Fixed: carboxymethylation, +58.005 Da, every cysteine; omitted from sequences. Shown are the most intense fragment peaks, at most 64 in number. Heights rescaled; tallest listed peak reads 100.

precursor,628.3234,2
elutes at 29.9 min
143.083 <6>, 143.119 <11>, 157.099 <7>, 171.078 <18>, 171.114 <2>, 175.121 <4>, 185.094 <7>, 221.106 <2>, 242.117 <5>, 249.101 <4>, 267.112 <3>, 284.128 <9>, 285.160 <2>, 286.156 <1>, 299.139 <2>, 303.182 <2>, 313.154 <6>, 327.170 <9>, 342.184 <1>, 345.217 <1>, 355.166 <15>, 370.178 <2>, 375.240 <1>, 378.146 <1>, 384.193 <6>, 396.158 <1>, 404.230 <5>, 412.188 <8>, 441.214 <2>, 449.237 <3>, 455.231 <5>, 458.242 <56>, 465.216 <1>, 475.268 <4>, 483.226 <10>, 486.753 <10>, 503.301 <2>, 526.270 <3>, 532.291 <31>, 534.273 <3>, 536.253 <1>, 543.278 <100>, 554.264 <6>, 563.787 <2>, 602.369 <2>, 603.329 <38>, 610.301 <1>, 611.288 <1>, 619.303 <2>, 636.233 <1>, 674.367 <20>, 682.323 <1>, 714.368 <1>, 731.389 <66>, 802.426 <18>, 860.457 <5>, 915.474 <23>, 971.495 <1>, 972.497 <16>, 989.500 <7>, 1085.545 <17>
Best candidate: GIP[Oxidation]GP[Oxidation]AGAAGATGAR
Est. probability: 90%
Next best: none
Chemical formula: C51H86N18O19; Calculated mass: 1254.6317 Da; Share of listed intensity explained: 88%; Bond coverage: 12 of 14; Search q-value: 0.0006; From protein: Collagen type I alpha 2 chain (COL1A2, A0A8W4FM91); Residues: 330-344; Order not fixed by the main ion series: G1-I2, G13-A14
What each peak is:
543.28: y13++
731.39: y9
458.24: y11++
603.33: y7
532.29: y6
915.47: y11
674.37: y8
171.08: int. P[Oxidation]G
802.43: y10
1085.55: y13
972.50: y12
355.17: int. P[Oxidation]GP[Oxidation]A
143.12: a2
483.23: int. P[Oxidation]GP[Oxidation]AGA
486.75: y12++
284.13: int. P[Oxidation]GP[Oxidation]
412.19: int. P[Oxidation]GP[Oxidation]AG
185.09: int. P[Oxidation]A
157.10: int. P[Oxidation]A-CO
143.08: int. AA
384.19: int. P[Oxidation]AGAA
313.15: int. P[Oxidation]AGA
242.12: int. GP[Oxidation]A
404.23: y4
475.27: y5
175.12: y1
534.27: y13-H2O++
449.24: y11-H2O++
441.21: int. P[Oxidation]AGAAG
171.11: b2
299.14: int. GP[Oxidation]AG
303.18: y3
714.37: y9-NH3
286.16: y3-NH3

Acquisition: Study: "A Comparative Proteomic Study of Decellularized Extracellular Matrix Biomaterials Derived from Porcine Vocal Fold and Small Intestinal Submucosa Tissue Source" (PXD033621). The specimen is from Sus scrofa. Conditions of this sample: material: small intestinal submucosa; treatment: decellularized (commercial). Proteins were subjected to digestion with trypsin. The instrument was Orbitrap Fusion.